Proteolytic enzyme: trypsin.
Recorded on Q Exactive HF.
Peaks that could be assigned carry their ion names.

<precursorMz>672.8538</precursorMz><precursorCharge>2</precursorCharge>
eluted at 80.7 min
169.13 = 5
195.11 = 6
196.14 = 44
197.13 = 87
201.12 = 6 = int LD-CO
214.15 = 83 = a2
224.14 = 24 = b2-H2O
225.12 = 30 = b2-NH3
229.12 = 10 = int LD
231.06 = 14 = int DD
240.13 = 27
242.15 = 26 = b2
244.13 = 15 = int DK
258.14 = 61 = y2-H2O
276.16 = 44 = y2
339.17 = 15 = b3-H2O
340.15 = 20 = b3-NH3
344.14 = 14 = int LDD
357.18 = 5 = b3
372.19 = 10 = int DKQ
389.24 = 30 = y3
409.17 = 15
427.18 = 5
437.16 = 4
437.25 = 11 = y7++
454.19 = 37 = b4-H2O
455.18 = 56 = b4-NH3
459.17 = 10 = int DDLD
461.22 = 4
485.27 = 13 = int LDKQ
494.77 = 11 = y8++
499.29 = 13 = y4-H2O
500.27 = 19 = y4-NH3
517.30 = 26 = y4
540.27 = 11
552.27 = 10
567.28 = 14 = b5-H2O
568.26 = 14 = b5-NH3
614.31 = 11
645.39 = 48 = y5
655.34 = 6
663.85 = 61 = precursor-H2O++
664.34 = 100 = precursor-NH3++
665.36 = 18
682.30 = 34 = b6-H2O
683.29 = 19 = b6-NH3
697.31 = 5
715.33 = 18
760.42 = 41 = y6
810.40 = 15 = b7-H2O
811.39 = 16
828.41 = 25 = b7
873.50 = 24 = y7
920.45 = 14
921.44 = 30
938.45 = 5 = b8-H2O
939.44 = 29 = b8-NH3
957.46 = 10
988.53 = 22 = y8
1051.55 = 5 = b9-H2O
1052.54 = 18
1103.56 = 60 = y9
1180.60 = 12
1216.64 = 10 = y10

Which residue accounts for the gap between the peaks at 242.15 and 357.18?
The gap comes to 115.03. The residue that fits is aspartate (D), residue mass 115.03.

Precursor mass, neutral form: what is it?
Subtract 1.00728 from the m/z and multiply the result by 2: 1343.693 Da.

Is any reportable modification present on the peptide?
No, there is none to report.

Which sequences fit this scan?
* QLDDLDKQIEK, 99%

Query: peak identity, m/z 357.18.
m/z 357.18 is b3: the first 3 residues (QLD), charge 1+.

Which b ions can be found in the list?
b2, b3 and b7.

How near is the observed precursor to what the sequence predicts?
m/z (calc) = 672.8539; error = -0.2 ppm.